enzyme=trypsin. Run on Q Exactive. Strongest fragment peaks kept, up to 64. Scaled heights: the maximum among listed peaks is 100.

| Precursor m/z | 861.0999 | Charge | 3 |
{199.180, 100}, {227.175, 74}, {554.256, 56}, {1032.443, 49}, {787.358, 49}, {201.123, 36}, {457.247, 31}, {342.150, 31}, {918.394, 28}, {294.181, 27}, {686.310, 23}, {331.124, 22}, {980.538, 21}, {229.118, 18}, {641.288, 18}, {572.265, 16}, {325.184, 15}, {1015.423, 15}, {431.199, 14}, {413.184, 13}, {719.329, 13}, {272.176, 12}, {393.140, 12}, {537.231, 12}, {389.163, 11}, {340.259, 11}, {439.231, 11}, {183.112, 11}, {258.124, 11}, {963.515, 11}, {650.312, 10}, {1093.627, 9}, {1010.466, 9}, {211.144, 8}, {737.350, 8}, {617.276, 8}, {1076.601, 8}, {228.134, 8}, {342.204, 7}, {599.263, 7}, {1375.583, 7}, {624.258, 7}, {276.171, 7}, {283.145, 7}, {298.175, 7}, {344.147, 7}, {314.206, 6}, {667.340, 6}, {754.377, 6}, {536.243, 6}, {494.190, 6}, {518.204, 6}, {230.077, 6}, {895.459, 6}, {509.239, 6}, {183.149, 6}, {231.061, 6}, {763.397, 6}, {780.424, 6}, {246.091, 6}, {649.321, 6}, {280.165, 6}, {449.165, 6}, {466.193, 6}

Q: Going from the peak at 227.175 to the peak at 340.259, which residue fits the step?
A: Gap of 113.084 observed, consistent with residue mass 113.084 for leucine or isoleucine (L/I).

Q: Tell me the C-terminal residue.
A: K, lysine.

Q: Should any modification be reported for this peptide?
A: Nope.

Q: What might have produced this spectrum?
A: LIISPLNNDLIDDINMTNDYFK (confidence 0.99)

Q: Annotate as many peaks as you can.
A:
294.181 → y2
457.247 → y3
572.265 → y4
686.310 → y5
787.358 → y6
918.394 → y7
1032.443 → y8
1375.583 → y11
227.175 → b2
340.259 → b3
980.538 → b9
1093.627 → b10
276.171 → y2-H2O
439.231 → y3-H2O
554.256 → y4-H2O
1015.423 → y8-NH3
963.515 → b9-NH3
1076.601 → b10-NH3
199.180 → a2
183.112 → int. IS-H2O
183.149 → int. PL-CO
201.123 → int. IS
211.144 → int. PL
228.134 → int. LN
229.118 → int. DL
230.077 → int. ND
231.061 → int. DD
246.091 → int. NM
280.165 → int. ISP-H2O
298.175 → int. ISP
314.206 → int. IIS
325.184 → int. PLN
331.124 → int. TND
342.204 → int. DLI
344.147 → int. IDD
393.140 → int. NDY
494.190 → int. TNDY
667.340 → int. PLNNDL

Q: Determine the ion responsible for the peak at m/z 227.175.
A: At m/z 227.175: b2, corresponding to the first 2 residues (LI), charge 1+.